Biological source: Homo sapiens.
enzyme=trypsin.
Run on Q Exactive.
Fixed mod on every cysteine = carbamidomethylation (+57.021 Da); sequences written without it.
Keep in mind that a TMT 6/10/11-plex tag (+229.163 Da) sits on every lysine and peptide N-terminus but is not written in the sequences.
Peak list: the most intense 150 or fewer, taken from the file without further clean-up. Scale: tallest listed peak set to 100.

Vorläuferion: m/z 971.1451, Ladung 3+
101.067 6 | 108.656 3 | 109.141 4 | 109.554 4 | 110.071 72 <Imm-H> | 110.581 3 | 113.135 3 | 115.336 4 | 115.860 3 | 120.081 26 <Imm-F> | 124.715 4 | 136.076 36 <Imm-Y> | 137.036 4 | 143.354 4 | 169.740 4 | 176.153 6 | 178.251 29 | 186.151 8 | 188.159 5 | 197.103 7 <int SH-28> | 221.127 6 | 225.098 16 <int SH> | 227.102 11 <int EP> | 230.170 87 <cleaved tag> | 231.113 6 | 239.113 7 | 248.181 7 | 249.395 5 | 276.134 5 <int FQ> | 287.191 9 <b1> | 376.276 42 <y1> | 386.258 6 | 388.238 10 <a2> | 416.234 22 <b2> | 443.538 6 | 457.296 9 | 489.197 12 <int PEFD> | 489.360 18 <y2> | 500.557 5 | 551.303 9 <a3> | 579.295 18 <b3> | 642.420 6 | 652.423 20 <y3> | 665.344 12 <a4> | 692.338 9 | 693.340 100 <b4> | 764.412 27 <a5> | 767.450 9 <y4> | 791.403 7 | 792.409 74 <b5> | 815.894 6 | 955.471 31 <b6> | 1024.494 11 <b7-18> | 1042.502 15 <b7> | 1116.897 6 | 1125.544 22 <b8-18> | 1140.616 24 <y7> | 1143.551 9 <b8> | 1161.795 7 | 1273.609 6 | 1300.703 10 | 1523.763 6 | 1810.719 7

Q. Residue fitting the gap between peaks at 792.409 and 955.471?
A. With a residue mass of 163.063, tyrosine (Y) matches the gap of 163.062.

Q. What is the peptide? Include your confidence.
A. GEYNVYSTFQSHEPEFDYLK
Confidence in the match: 99%

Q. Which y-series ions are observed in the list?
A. y1, y2, y3, y4 and y7.

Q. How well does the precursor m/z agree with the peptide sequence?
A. Calculated m/z: 971.1445; error: +0.6 ppm.